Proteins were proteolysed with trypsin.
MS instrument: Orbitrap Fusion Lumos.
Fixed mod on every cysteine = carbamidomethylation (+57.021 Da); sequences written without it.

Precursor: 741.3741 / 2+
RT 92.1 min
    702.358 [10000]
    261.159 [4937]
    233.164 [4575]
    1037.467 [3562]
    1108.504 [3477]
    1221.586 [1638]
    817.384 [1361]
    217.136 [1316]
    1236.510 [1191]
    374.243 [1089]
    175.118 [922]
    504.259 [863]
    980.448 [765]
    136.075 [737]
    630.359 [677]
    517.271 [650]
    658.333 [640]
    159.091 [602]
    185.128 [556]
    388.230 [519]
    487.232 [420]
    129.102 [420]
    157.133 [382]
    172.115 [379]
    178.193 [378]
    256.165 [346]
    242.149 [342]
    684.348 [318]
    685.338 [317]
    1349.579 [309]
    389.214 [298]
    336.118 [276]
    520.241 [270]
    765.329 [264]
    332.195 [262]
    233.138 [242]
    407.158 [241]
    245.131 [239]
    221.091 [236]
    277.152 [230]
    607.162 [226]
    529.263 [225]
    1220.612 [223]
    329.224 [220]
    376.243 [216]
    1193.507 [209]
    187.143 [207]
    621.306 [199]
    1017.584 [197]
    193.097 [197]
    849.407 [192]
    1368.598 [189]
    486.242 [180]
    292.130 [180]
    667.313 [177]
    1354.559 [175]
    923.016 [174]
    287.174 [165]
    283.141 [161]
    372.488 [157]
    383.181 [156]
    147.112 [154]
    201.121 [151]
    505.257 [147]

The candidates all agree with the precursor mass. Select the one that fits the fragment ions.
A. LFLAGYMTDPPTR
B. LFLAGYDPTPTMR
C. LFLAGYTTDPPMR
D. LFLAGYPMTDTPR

It's B: LFLAGYDPTPTMR.

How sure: high
Fragment ions: 175.118 -> y(1), 504.259 -> y(4), 702.358 -> y(6), 817.384 -> y(7), 980.448 -> y(8), 1037.467 -> y(9), 1108.504 -> y(10), 1221.586 -> y(11), 261.159 -> b(2), 374.243 -> b(3), 487.232 -> y(4)-NH3, 684.348 -> y(6)-H2O, 685.338 -> y(6)-NH3, 233.164 -> a(2), 157.133 -> internal LA-CO, 185.128 -> internal LA, 193.097 -> internal GY-CO, 221.091 -> internal GY, 242.149 -> internal LAG, 292.130 -> internal AGY, 332.195 -> internal FLA, 336.118 -> internal GYD, 389.214 -> internal FLAG, 407.158 -> internal AGYD, 136.075 -> imm. Y